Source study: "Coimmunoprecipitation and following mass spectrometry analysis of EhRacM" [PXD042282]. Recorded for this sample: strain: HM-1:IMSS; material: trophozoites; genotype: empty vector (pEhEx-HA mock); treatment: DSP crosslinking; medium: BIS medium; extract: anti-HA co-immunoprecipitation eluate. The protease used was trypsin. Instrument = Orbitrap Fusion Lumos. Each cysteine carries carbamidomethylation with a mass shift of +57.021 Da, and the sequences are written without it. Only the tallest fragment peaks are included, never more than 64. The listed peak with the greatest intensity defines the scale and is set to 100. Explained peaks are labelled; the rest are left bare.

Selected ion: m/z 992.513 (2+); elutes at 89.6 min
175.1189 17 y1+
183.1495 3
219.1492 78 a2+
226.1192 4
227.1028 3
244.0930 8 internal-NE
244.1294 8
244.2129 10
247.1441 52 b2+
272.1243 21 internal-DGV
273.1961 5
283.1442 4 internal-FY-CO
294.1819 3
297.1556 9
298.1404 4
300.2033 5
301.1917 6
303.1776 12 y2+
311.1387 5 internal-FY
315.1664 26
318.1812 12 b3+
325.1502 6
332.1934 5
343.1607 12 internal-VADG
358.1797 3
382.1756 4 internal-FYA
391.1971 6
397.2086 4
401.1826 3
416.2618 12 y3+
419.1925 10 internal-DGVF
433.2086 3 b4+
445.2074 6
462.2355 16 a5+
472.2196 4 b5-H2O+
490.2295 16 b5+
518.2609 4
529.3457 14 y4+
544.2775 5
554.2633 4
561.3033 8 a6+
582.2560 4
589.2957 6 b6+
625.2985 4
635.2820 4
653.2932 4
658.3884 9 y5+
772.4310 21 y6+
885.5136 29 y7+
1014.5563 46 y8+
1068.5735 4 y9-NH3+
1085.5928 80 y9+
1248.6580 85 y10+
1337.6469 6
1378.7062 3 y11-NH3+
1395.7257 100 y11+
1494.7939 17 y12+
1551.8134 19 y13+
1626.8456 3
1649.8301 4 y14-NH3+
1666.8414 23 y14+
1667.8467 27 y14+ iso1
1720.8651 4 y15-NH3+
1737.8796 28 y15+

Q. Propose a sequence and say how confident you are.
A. FVADGVFYAELNELLQR - 0.99